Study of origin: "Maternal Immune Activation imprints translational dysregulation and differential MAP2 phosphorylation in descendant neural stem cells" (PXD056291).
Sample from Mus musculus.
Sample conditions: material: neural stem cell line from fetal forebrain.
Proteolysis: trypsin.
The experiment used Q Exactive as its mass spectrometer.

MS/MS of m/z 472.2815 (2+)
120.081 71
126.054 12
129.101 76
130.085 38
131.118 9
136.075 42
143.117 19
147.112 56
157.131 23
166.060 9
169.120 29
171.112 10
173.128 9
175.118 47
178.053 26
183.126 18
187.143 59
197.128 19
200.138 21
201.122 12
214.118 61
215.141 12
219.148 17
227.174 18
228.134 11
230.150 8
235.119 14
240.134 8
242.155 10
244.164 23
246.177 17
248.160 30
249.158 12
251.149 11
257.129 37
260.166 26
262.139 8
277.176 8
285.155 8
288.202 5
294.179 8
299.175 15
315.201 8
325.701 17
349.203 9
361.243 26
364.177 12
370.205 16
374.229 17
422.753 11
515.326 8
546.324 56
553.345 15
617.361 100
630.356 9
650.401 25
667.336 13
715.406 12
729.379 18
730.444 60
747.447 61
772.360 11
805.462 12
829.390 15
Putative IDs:
* GGVLAGQLTK | 99%
Modifications: none
Theoretical neutral mass: 942.5498 Da
Mass error: -1.5 ppm
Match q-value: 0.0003
Protein match: Lysophosphatidic acid phosphatase type 6 (Acp6, Q8BP40)
Position in protein: 110-119
Precursor neutral mass: 942.548 Da
Fragment ions: 147.112 = y1 +K; 248.160 = y2 +T; 361.243 = y3 +L; 546.324 = y5 +GQ; 617.361 = y6 +A; 730.444 = y7 +L; 214.118 = b3 +GGV; 129.101 = y1-H2O; 130.085 = y1-NH3; 230.150 = y2-H2O; 370.205 = internal-LAGQ